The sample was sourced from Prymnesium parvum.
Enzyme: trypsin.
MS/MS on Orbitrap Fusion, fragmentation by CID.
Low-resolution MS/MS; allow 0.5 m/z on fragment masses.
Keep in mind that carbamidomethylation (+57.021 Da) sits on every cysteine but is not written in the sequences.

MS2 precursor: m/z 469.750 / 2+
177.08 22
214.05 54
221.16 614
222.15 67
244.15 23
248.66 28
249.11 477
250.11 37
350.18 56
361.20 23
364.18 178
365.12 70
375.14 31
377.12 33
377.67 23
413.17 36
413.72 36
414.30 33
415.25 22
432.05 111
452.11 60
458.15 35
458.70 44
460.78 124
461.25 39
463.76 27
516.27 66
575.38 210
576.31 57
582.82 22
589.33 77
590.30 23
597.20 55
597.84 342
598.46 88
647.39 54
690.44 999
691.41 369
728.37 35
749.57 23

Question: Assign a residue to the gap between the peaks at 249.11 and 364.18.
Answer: The gap is 115.07, which matches aspartate (D), residue mass 115.03.

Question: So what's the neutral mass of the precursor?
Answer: M = (m/z − 1.00728) × 2 = 937.485 Da.

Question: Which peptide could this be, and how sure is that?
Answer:
1. TFDPIFAK 95%

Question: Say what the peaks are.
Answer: 221.16: a2 | 249.11: b2 | 364.18: b3 | 460.78: precursor-H2O++ | 575.38: y5 | 576.31: y5 13C | 690.44: y6 | 691.41: y6 13C

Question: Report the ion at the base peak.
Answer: Assignment for m/z 690.44: y6, i.e. the last 6 residues (DPIFAK), charge 1+.